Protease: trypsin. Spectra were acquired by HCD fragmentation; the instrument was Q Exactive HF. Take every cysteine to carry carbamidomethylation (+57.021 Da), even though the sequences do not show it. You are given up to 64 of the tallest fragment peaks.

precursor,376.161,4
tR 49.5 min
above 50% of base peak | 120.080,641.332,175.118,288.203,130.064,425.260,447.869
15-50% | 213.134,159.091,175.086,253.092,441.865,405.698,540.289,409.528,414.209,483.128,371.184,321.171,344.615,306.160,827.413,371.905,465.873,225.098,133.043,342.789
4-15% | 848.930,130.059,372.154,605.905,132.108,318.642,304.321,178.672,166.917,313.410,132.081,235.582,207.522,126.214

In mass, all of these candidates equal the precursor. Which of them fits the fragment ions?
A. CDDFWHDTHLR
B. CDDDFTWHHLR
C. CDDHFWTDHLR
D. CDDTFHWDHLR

C; CDDHFWTDHLR.

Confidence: confident
Annotation: 175.118: y1; 288.203: y2; 425.260: y3; 213.134: y3++; 540.289: y4; 641.332: y5; 321.171: y5++; 827.413: y6; 414.209: y6++; 371.184: y8+++; 409.528: y9+++; 447.869: y10+++; 405.698: y6-NH3++; 133.043: a1; 371.905: precursor-NH3++++; 225.098: int DH-CO; 253.092: int DH; 120.080: F immonium; 159.091: W immonium; 372.154: precursor-NH3++++ isotope